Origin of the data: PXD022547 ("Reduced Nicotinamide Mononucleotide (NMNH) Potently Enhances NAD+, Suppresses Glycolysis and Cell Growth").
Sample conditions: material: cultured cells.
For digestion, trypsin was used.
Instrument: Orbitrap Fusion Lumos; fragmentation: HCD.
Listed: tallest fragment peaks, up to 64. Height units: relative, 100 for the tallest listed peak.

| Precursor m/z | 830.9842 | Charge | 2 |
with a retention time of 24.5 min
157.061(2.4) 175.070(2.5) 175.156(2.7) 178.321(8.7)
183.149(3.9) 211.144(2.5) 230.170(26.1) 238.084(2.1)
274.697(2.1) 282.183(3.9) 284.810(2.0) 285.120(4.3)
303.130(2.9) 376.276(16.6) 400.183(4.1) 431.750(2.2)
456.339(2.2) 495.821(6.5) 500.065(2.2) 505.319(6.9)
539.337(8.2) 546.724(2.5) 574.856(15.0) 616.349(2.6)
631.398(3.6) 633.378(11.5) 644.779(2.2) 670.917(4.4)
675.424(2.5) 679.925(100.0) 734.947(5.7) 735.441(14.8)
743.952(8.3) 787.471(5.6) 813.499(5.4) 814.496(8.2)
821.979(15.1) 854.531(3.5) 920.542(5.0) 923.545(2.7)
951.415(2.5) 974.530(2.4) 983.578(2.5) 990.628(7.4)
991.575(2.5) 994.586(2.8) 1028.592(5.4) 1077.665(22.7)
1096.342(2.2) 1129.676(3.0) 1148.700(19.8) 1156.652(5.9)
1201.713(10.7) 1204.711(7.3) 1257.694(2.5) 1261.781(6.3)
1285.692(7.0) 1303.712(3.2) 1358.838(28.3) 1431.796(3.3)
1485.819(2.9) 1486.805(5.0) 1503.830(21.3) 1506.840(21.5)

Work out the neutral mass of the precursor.
The calculation (m/z − 1.00728) × 2 returns 1659.954 Da.

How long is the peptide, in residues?
11 amino acid residues.

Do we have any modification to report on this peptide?
Yes. Modification entry: a TMT 6/10/11-plex tag on K8 and a TMT 6/10/11-plex tag on K11.

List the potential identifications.
SSQPLASK[TMT6plex]QEK[TMT6plex] - 0.99

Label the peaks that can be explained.
157.061 -> b2-H2O+, 175.070 -> b2+, 183.149 -> internal-PL-CO, 211.144 -> internal-PL, 230.170 -> cleaved tag, 282.183 -> internal-PLA, 285.120 -> b3-H2O+, 303.130 -> b3+, 376.276 -> y1+, 400.183 -> b4+, 505.319 -> y2+, 539.337 -> y5++, 574.856 -> y6++, 616.349 -> y3-NH3+, 631.398 -> y7++, 633.378 -> y3+, 670.917 -> y8-H2O++, 679.925 -> y8++, 734.947 -> y9-H2O++, 735.441 -> y9-NH3++, 743.952 -> y9++, 787.471 -> y10++, 821.979 -> p-H2O++, 854.531 -> internal-PLASK[TMT6plex]Q, 990.628 -> y4+, 1028.592 -> b8+, 1077.665 -> y5+, 1148.700 -> y6+, 1156.652 -> b9+, 1257.694 -> a10+, 1261.781 -> y7+, 1285.692 -> b10+, 1358.838 -> y8+

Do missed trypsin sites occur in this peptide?
1: after K8.